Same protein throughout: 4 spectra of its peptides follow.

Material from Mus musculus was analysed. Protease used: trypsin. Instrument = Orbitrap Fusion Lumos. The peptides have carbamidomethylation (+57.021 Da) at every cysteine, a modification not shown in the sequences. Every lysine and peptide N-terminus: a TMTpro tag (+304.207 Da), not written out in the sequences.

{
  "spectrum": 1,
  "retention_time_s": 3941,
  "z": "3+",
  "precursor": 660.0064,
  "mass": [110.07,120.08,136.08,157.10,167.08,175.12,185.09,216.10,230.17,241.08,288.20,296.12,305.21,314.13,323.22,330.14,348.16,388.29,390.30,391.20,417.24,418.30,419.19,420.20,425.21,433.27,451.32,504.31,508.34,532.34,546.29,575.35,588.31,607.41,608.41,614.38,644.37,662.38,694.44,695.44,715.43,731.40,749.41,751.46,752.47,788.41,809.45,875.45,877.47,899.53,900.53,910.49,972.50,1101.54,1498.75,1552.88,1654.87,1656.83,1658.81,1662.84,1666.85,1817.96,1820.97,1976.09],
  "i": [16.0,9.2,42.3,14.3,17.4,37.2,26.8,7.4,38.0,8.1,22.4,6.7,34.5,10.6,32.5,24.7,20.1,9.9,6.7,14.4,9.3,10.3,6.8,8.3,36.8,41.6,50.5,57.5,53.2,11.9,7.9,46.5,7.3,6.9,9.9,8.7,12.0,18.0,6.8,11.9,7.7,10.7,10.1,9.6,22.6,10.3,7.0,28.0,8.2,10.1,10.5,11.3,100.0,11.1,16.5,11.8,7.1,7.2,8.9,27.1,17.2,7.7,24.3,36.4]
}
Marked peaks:
ion	m/z
y1 +R	175.12
y2 +L	288.20
y3 +E	417.24
y4 +E	546.29
y6 +EL	788.41
y7 +S	875.45
y8 +P	972.50
y9 +E	1101.54
b1 +Q	433.27
b2 +A	504.31
b3 +A	575.35
b4 +S	662.38
b5 +S	749.41
b6 +Q	877.47
b4-H2O	644.37
b5-H2O	731.40
internal EPS-H2O	296.12
internal EPS	314.13
intact tag	305.21
Peptide: QAASSQEPSELEELR (99%)

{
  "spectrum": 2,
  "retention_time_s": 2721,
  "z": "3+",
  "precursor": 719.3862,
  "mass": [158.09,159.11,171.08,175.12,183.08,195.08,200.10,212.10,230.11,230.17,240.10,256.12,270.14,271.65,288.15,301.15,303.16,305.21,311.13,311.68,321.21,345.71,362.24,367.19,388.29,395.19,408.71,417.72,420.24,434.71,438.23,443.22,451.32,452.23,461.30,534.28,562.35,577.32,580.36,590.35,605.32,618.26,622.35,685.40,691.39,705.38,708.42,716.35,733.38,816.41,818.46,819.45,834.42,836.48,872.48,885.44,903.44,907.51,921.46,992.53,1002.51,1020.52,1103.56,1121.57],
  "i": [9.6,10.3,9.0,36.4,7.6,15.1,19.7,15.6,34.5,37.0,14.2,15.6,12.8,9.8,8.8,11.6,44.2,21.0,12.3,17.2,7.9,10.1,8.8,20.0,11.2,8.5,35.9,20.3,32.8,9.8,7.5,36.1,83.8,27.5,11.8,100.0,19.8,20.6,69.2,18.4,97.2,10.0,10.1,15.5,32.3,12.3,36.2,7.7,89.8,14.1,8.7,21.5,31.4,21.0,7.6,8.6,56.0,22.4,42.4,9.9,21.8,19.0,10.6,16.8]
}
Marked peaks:
ion	m/z
y1 +K	451.32
y2 +E	580.36
y3 +Q	708.42
y4 +Q	836.48
y5 +A	907.51
b1 +D	420.24
b2 +N	534.28
b3 +A	605.32
b4 +Q	733.38
b5 +T	834.42
b6 +S	921.46
b7 +V	1020.52
b8 +T	1121.57
y2-H2O	562.35
y3-NH3	691.39
y3-H2O^2+	345.71
y4-H2O	818.46
y4-NH3	819.45
b4-NH3	716.35
b5-H2O	816.41
b6-H2O	903.44
b7-H2O	1002.51
b8-H2O	1103.56
a3	577.32
a4	705.38
a7	992.53
internal AQ	200.10
internal QT-H2O	212.10
internal QT	230.11
internal TSV-H2O	270.14
internal TSV	288.15
internal AQT	301.15
intact tag	305.21
Peptide: DNAQTSVTQAQQEK (99%)

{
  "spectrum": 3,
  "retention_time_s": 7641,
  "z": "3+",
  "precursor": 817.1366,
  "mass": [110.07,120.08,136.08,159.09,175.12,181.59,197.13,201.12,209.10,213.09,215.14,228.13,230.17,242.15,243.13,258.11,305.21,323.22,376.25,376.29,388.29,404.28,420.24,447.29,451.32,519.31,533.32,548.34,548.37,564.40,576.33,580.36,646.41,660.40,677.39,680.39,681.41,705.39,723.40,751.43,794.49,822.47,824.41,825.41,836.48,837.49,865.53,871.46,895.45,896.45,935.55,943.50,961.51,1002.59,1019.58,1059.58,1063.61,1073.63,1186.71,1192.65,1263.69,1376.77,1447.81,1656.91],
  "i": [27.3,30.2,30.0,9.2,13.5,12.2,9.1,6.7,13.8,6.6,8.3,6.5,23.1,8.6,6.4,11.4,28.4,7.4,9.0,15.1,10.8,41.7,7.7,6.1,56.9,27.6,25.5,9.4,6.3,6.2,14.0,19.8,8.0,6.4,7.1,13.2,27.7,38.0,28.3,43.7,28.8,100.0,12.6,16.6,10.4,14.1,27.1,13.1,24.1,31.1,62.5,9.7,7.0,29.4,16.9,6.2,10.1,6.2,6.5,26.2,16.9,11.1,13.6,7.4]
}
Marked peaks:
ion	m/z
y1 +K	451.32
y2 +E	580.36
y3 +T	681.41
y4 +L	794.49
y5 +A	865.53
y6 +H	1002.59
y7 +A	1073.63
y8 +L	1186.71
b1 +V	404.28
b2 +E	533.32
b3 +F	680.39
b4 +A	751.43
b5 +A	822.47
b6 +L	935.55
b7 +Q	1063.61
b8 +E	1192.65
b9 +A	1263.69
b10 +L	1376.77
b11 +A	1447.81
a1	376.29
internal LT-H2O	197.13
internal AH	209.10
internal LT	215.14
internal LQ	242.15
internal QE	258.11
imm. H	110.07
imm. F	120.08
intact tag	305.21
Peptide: VEFAALQEALAHALTEK (99%)

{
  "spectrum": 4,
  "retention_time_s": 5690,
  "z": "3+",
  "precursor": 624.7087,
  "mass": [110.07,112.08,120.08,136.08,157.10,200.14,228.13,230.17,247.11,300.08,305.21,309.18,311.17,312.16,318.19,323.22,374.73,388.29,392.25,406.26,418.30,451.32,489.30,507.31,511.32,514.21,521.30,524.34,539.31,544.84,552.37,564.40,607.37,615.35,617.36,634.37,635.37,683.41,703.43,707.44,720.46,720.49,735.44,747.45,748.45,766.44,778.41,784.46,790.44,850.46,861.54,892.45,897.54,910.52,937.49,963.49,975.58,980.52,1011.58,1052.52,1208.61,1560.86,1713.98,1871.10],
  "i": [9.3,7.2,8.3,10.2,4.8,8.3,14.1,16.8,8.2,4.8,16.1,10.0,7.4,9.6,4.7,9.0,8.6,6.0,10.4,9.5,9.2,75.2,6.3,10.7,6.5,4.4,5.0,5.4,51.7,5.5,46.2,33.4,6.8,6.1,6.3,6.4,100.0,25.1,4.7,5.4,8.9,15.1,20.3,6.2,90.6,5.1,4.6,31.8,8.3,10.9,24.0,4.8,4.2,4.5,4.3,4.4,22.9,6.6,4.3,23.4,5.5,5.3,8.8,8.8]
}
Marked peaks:
ion	m/z
y1 +K	451.32
y2 +T	552.37
y3 +M	683.41
y4 +T	784.46
y5 +I	897.54
y6 +N	1011.58
b1 +T	406.26
b2 +T	507.31
b3 +Q	635.37
b4 +I	748.45
b5 +I	861.54
b6 +N	975.58
y4-H2O	766.44
b2-H2O	489.30
b3-H2O	617.36
a3	607.37
a4	720.46
internal IN-CO	200.14
internal IN	228.13
intact tag	305.21
Peptide: TTQIINITMTK (99%)

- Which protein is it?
  Nuclear mitotic apparatus protein 1 (Numa1, E9Q7G0).